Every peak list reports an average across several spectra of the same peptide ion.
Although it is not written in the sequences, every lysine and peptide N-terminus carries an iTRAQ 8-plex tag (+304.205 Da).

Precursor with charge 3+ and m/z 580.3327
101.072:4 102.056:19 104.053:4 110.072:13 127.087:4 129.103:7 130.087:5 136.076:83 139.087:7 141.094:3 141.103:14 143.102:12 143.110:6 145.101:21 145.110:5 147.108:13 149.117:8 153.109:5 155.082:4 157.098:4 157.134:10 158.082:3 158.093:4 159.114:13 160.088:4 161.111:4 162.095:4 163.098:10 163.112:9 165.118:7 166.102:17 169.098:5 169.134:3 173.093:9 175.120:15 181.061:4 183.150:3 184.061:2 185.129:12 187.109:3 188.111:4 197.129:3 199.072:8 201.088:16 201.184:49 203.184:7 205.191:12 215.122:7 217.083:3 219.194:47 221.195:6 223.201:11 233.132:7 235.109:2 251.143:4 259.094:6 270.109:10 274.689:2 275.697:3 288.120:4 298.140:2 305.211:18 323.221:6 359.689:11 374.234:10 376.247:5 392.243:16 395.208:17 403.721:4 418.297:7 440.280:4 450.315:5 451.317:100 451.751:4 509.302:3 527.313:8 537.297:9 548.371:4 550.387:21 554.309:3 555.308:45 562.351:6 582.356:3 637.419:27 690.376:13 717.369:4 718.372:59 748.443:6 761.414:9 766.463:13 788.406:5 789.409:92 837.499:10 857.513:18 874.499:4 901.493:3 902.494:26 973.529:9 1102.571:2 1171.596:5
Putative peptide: SYYALAESVK - 0.99
PTMs: only the fixed ones | Molecular formula: C66[13C]14H127N17[15N]2O23 | Calculated mass: 1737.9763 Da | Share of listed intensity explained: 57% | Backbone bonds with an ion: 9 of 9 | Protein's organism: Escherichia coli | Stretches of unproven order: none
Peak identities: y1 (451.317) | b4 (789.409) | immonium Y (136.076) | b3 (718.372) | b2 (555.308) | y3 (637.419) | b5 (902.494) | y2 (550.387) | immonium E (102.056) | cleaved tag (305.211) | b1 (392.243) | internal AE (201.088) | y4 (766.463) | internal SV-CO (159.114) | a3 (690.376) | internal AL (185.129) | internal AES-H2O (270.109) | y5 (837.499) | internal AL-CO (157.134) | b2-H2O (537.297) | b6 (973.529) | internal AE-CO (173.093) | a4 (761.414) | a2 (527.313) | internal ES-H2O (199.072) | y4-H2O (748.443) | b8-H2O (1171.596) | internal SV-H2O (169.098) | a5 (874.499) | internal AES (288.120) | internal ES (217.083) | internal SV (187.109) | y2^2 (275.697) | internal YA (235.109) | b7 (1102.571)

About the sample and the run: The material is from Escherichia coli. Ions fragmented via HCD.